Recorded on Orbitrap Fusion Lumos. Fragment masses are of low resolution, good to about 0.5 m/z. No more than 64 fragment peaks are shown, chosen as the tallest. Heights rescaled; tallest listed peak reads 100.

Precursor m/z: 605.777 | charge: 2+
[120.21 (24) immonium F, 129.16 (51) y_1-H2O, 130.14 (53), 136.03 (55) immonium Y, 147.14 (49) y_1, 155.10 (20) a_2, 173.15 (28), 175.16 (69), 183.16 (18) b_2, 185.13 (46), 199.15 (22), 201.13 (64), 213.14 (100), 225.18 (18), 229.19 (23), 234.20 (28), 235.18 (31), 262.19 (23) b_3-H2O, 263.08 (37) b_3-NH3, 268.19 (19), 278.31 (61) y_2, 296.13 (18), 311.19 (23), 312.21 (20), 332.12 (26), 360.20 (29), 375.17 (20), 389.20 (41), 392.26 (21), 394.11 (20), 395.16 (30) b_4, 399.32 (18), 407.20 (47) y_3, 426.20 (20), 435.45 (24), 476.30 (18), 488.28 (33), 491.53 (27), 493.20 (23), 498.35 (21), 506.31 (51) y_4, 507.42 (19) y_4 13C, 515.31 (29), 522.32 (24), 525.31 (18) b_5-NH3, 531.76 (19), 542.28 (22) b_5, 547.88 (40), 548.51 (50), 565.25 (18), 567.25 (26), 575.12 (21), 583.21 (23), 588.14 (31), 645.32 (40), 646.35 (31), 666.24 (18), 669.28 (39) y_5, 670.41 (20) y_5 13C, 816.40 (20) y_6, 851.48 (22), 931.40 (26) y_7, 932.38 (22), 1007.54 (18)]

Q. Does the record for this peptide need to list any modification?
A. Yes. Reportable: cyclisation to pyroglutamate on the N-terminus.

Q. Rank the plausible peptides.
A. (-17.03)-QAPDFYVEMK (99%)

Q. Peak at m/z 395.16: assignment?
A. That peak, m/z 395.16, is b_4: the first 4 residues (QAPD), charge 1+.

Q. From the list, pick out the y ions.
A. y1, y2, y3, y4, y5, y6 and y7.

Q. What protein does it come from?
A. Ankyrin repeat domain-containing protein 13D (Ankrd13d, Q6PD24), residues 117 to 126.

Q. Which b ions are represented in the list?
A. b2, b4 and b5.